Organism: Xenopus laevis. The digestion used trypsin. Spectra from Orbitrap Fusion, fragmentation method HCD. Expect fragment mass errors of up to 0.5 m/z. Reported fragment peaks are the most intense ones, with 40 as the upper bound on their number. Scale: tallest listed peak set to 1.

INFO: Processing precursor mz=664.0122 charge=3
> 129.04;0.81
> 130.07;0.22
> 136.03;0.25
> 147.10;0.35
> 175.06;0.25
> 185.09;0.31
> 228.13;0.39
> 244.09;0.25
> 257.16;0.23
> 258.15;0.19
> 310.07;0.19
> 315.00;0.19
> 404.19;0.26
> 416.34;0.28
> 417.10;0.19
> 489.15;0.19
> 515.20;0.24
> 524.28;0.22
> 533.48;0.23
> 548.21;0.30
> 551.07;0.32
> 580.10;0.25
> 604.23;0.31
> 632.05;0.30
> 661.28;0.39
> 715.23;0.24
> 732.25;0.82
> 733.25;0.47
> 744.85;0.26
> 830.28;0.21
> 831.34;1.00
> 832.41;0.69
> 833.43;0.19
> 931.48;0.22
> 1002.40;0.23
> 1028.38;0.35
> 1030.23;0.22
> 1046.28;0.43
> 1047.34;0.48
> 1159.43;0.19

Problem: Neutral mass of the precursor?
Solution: The expression (m/z − 1.00728) × 3 evaluates to 1989.015 Da.

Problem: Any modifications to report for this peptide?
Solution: Negative.

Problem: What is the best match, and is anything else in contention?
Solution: KQVNNMDDTIVALNMRK (prob. 99%)

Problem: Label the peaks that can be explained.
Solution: 831.34 (y7), 732.25 (y6), 129.04 (y1-H2O or b2(2+)), 832.41 (y7 M+1), 733.25 (y6 M+1), 1046.28 (b9), 661.28 (y5), 1028.38 (b9-H2O), 147.10 (y1), 548.21 (y4), 416.34 (y7(2+)), 580.10 (b10(2+)), 715.23 (b6), 257.16 (b2), 931.48 (y16(2+)), 830.28 (b7), 1159.43 (b10)

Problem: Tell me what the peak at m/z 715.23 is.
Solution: The signal at m/z 715.23 is annotated b6: the first 6 residues (KQVNNM), charge 1+.

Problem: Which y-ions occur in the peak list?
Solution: y1, y4, y5, y6, y7 and y16.

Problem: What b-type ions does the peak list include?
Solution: b2, b6, b7, b9 and b10.